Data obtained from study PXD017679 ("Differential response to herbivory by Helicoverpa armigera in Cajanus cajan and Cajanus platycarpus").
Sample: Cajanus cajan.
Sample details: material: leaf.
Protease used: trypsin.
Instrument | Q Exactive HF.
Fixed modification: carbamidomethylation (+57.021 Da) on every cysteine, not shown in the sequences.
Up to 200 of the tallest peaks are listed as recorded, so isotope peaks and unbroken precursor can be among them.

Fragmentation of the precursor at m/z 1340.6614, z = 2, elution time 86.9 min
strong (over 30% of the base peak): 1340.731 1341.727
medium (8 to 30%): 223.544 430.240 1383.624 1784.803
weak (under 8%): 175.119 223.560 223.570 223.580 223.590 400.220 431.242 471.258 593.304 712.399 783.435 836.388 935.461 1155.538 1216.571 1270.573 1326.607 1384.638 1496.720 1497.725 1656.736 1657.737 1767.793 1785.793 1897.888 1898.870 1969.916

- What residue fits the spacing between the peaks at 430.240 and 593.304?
  Measured gap 163.064 versus residue mass 163.063: a match to tyrosine (Y).

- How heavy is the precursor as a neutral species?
  2679.308 Da, found by subtracting 1.00728 from the m/z and multiplying the difference by 2.

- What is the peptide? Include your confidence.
  1. ATQVALQAIQCLGGNGYVNEYPTGR (very strong)

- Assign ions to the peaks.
  175.119: y1; 400.220: b4; 430.240: y4; 431.242: y4 M+1; 471.258: b5; 593.304: y5; 712.399: b7; 783.435: b8; 836.388: y7; 935.461: y8; 1155.538: y10; 1326.607: y12; 1383.624: y13; 1384.638: y13 M+1; 1496.720: y14; 1497.725: y14 M+1; 1656.736: y15; 1657.737: y15 M+1; 1784.803: y16; 1785.793: y16 M+1; 1897.888: y17

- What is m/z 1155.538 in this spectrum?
  mz=1155.538; ion=y10; description=the last 10 residues (GYVNEYPTGR), charge 1+

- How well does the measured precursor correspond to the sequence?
  The computed m/z is 1340.6610; the error is therefore +0.3 ppm.

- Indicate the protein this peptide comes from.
  Isovaleryl-CoA dehydrogenase, mitochondrial (KK1_022114, A0A151TN61), residues 356 to 380.